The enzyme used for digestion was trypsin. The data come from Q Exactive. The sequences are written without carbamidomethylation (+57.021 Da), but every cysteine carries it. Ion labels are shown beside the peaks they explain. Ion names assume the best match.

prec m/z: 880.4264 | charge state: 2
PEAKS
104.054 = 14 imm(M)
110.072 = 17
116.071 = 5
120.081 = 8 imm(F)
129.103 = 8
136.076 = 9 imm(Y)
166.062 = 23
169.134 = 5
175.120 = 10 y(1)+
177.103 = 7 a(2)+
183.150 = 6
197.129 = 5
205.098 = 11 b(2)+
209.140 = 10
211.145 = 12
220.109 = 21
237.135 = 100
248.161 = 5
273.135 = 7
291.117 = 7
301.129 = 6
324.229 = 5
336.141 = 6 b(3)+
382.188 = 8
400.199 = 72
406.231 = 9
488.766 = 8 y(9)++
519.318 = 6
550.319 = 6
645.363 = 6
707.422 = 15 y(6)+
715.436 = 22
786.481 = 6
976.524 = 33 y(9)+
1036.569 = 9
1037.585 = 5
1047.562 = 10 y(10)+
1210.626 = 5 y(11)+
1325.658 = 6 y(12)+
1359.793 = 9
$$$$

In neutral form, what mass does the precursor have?
1758.838 Da, where the mass equals 2 times (m/z − 1.00728).

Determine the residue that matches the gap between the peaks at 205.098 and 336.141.
The peaks are 131.043 apart, matching methionine (M) with residue mass 131.040.

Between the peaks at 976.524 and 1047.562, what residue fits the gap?
Spacing 71.038 -> alanine (A), residue mass 71.037.

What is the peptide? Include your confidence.
GFMVDYAPGDKGSLFR (firm)

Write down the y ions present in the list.
y1, y6, y9, y10, y11 and y12.

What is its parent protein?
Glutamate decarboxylase (NCU06112, Q7S5H6), residues 501 to 516.